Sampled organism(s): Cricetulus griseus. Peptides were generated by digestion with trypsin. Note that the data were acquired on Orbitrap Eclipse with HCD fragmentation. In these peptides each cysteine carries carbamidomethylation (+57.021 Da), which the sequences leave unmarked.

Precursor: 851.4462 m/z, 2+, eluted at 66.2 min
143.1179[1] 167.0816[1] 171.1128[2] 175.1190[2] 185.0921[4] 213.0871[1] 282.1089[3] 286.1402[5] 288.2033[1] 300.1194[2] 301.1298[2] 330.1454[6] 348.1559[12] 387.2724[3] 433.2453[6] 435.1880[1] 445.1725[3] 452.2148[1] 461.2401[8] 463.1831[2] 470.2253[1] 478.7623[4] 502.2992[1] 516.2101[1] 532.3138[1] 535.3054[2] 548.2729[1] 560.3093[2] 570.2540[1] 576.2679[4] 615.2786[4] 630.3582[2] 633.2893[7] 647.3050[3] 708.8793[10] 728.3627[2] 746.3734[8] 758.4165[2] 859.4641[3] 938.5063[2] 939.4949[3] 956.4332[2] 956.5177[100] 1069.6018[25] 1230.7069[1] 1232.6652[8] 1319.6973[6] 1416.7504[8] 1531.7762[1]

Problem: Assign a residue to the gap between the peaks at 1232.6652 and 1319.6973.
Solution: The spacing comes out at 87.0321. That corresponds to serine (S), residue mass 87.0320.

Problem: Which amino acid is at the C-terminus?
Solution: Arginine, symbol R.

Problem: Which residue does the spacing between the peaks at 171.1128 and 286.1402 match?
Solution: The interval measures 115.0274 and matches aspartate (D), residue mass 115.0269.

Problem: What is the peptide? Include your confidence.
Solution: VADPSYLPTQQDVLR
How sure: confident

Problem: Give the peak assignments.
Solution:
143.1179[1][a_2] 167.0816[1][int PS-18] 171.1128[2][b_2] 175.1190[2][y_1] 185.0921[4][int PS] 213.0871[1][int DP] 282.1089[3][int DPS-18] 286.1402[5][b_3] 288.2033[1][y_2] 300.1194[2][int DPS] 301.1298[2][?] 330.1454[6][int PSY-18] 348.1559[12][int PSY] 387.2724[3][y_3] 433.2453[6][?] 435.1880[1][?] 445.1725[3][?] 452.2148[1][b_5-18] 461.2401[8][int PSYL] 463.1831[2][int DPSY] 470.2253[1][b_5] 478.7623[4][y_8^2] 502.2992[1][y_4] 516.2101[1][?] 532.3138[1][?] 535.3054[2][y_9^2] 548.2729[1][?] 560.3093[2][?] 570.2540[1][int PTQQD] 576.2679[4][?] 615.2786[4][b_6-18] 630.3582[2][y_5] 633.2893[7][b_6] 647.3050[3][?] 708.8793[10][y_12^2] 728.3627[2][b_7-18] 746.3734[8][b_7] 758.4165[2][y_6] 859.4641[3][y_7] 938.5063[2][y_8-18] 939.4949[3][y_8-17] 956.4332[2][?] 956.5177[100][y_8] 1069.6018[25][y_9] 1230.7069[1][?] 1232.6652[8][y_10] 1319.6973[6][y_11] 1416.7504[8][y_12] 1531.7762[1][y_13]

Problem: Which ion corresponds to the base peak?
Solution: The signal at m/z 956.5177 is annotated y_8: the last 8 residues (PTQQDVLR), charge 1+.

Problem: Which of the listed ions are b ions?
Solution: b2, b3, b5, b6 and b7.

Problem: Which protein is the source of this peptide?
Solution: Guanine nucleotide-binding protein subunit alpha (GNAQ, Q3HR10), residues 167 to 181; number of other genes with the same peptide: 1.